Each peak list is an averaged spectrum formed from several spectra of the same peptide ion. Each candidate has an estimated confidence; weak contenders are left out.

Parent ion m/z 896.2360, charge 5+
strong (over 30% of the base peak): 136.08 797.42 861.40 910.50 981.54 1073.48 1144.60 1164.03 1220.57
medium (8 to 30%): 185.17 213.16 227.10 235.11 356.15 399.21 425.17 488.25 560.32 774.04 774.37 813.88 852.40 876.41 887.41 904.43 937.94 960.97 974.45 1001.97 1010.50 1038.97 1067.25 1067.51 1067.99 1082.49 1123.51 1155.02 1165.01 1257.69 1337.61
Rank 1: VIPTENTTGSAVDVQHELAGLVDQGATFC(cam)AM(ox)EVSSHGLVQHR (0.60)
Ions assigned:
185.17  a2
213.16  b2
813.88  y14²⁺
887.41  y15²⁺
937.94  y16²⁺
1001.97  y18²⁺
1010.50  b20²⁺
1123.51  y20²⁺

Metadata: Source organism: Escherichia coli. Fragmentation was done with HCD.